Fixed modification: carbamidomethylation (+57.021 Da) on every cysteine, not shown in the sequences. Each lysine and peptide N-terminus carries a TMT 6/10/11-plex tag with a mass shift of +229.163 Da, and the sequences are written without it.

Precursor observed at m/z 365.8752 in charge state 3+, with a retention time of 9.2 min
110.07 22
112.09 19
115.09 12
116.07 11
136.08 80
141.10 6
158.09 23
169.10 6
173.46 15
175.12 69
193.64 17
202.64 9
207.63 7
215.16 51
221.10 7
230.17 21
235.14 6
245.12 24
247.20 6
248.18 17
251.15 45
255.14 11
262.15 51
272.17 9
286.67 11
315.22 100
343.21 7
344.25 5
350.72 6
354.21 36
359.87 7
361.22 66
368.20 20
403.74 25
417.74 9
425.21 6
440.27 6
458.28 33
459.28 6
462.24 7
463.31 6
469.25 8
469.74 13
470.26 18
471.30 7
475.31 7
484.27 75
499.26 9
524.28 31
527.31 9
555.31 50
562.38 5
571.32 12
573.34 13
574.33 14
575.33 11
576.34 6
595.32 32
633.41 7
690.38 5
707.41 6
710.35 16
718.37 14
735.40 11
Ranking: {"RDAYVSR": "very high"}
Modified residues: only the fixed ones
Molecular formula: C44[13C]4H79N14[15N]O14
Intensity explained: 55%
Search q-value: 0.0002
Source protein: Glutathione reductase, mitochondrial (GSR, P00390)
Residues: 147-153
Protein's organism: Homo sapiens
Neutral mass: 1094.604 Da
Residues the ladder does not order: none
Assigned peaks: 112.09 [immonium R-NH3]; 136.08 [immonium Y]; 158.09 [y1-NH3]; 175.12 [y1]; 193.64 [b1²⁺]; 230.17 [whole tag]; 245.12 [y2-NH3]; 251.15 [b2²⁺]; 262.15 [y2]; 286.67 [b3²⁺]; 343.21 [y3-H2O]; 359.87 [precursor-H2O³⁺]; 361.22 [y3]; 368.20 [b4²⁺]; 417.74 [b5²⁺]; 484.27 [b2-NH3]; 524.28 [y4]; 555.31 [b3-NH3]; 595.32 [y5]; 710.35 [y6]; 718.37 [b4-NH3]; 735.40 [b4]

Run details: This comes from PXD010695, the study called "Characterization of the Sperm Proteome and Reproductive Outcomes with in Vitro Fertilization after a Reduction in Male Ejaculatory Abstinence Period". The sample comes from Homo sapiens. Conditions of this sample: material: sperm from semen; clinical group: normal. Protease for the digest: trypsin. Run on Orbitrap Fusion, fragmented with HCD.